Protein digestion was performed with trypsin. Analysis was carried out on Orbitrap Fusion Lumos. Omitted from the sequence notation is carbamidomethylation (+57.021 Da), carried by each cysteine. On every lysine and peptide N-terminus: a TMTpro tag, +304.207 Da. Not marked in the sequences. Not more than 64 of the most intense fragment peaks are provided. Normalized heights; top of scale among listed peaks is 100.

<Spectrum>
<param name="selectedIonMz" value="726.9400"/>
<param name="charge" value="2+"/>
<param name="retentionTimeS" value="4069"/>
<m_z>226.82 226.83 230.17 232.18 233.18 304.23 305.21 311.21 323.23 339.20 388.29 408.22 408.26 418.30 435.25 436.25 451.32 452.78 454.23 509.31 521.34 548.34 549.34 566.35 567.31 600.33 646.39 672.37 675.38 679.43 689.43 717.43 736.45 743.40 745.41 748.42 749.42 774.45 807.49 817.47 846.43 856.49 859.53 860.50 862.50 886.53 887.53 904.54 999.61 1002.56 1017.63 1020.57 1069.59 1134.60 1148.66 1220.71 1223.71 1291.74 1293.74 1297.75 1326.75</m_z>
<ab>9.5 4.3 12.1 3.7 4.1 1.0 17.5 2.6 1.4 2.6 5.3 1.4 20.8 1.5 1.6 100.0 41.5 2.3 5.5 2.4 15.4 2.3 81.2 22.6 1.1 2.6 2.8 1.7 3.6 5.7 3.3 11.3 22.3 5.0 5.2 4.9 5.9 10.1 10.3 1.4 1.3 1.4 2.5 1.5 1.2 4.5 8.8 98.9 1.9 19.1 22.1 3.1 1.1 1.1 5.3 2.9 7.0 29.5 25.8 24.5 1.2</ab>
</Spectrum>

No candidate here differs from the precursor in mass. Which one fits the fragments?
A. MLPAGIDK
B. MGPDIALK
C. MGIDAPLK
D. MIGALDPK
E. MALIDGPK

A, that is, MLPAGIDK. Matched b and y ions: 16 for A, 5 for B, 5 for C, 8 for D and 5 for E.

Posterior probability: 99%
Ion assignments: {"tag ion": 305.21, "LPAG internal": 339.20, "a1+": 408.26, "b1+": 436.25, "y1+": 451.32, "y6++": 452.78, "PAGID internal": 454.23, "y7++": 509.31, "a2+": 521.34, "y2-H2O+": 548.34, "b2+": 549.34, "y2+": 566.35, "b3+": 646.39, "y3+": 679.43, "a4+": 689.43, "b4+": 717.43, "y4+": 736.45, "b5+": 774.45, "y5+": 807.49, "y6-H2O+": 886.53, "b6+": 887.53, "y6+": 904.54, "y7-H2O+": 999.61, "b7+": 1002.56, "y7+": 1017.63}